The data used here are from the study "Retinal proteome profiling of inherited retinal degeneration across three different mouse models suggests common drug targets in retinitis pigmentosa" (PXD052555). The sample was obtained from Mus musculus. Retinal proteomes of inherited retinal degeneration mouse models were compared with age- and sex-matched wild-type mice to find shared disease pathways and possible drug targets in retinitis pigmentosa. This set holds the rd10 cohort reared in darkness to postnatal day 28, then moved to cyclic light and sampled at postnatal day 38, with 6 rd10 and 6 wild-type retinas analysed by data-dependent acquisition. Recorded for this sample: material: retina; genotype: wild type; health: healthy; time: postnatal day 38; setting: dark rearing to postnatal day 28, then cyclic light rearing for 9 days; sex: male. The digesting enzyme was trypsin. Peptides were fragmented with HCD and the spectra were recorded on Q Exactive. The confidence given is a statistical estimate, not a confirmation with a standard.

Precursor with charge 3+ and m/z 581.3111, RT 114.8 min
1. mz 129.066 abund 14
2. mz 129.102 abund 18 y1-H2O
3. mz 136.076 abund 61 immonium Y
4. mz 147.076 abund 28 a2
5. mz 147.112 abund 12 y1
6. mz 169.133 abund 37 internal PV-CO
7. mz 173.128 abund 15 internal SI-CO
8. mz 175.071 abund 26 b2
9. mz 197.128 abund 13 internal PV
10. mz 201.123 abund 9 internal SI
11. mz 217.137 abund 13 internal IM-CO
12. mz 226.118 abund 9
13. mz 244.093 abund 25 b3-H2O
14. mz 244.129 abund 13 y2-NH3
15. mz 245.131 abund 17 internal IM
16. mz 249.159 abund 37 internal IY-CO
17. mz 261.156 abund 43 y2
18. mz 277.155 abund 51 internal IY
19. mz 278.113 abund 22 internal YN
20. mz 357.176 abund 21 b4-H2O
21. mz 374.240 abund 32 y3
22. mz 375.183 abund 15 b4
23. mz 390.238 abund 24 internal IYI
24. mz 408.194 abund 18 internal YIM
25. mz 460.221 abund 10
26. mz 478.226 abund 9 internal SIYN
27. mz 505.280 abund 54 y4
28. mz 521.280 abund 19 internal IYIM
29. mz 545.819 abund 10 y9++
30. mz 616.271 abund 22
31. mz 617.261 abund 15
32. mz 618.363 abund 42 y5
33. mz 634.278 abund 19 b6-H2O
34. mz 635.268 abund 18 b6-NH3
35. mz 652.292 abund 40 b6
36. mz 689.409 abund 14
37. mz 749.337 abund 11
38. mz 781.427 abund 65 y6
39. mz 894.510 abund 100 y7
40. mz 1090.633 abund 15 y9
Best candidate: SSSIYNPVIYIMLNK, secure, 99%
PTMs: none
Share of listed intensity explained: 91%
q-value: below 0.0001
Species: Mus musculus